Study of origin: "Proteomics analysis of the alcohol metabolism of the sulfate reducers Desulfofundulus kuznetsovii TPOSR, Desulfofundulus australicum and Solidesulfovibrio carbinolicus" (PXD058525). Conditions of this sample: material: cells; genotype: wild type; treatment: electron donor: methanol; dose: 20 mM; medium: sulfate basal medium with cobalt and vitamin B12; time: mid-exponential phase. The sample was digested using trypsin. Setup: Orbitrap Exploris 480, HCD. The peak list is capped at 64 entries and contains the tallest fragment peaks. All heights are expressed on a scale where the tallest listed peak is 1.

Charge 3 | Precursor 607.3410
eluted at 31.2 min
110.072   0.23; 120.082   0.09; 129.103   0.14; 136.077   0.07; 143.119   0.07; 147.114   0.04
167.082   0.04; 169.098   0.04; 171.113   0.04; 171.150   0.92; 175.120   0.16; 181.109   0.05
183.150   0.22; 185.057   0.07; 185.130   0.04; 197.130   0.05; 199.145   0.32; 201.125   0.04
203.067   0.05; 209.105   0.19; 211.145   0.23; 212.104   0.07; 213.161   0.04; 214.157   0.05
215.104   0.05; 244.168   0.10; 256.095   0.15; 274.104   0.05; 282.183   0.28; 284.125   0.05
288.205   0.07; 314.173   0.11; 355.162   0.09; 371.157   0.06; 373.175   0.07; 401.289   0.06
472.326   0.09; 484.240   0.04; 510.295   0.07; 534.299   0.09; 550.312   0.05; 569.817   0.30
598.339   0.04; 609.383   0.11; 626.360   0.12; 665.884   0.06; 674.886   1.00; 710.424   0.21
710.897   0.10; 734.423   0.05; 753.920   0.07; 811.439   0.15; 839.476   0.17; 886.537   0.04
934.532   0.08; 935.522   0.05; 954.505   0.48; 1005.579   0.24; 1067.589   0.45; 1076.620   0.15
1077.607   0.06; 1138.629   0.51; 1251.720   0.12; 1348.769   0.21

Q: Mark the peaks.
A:
y1: 175.120
y2: 288.205
y3: 401.289
y4: 472.326
y5: 609.383
y7: 839.476
y8: 954.505
y9: 1067.589
y9(2+): 534.299
y10: 1138.629
y10(2+): 569.817
y11: 1251.720
y11(2+): 626.360
y12: 1348.769
y12(2+): 674.886
y14(2+): 753.920
y15(2+): 811.439
b2: 199.145
b3: 314.173
y12-H2O(2+): 665.884
a2: 171.150
int. AP: 169.098
int. HA-CO: 181.109
int. PL-CO: 183.150
int. DS-H2O: 185.057
int. LA: 185.130
int. DS: 203.067
int. HA: 209.105
int. PL: 211.145
int. VD: 215.104
int. DSA-H2O: 256.095
int. DSA: 274.104
int. APL: 282.183
int. DSAP: 371.157
int. VDSA: 373.175
int. PLALD: 510.295
H immonium: 110.072

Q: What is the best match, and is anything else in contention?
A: {"VVDSAPLALDETHALLR": "99%"}

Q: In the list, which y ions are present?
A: y1, y2, y3, y4, y5, y7, y8, y9, y10, y11, y12, y14 and y15.

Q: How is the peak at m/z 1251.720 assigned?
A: mz=1251.720; ion=y11; description=the last 11 residues (LALDETHALLR), charge 1+

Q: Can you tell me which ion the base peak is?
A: Peak at m/z 674.886, assigned y12(2+): the last 12 residues (PLALDETHALLR), charge 2+.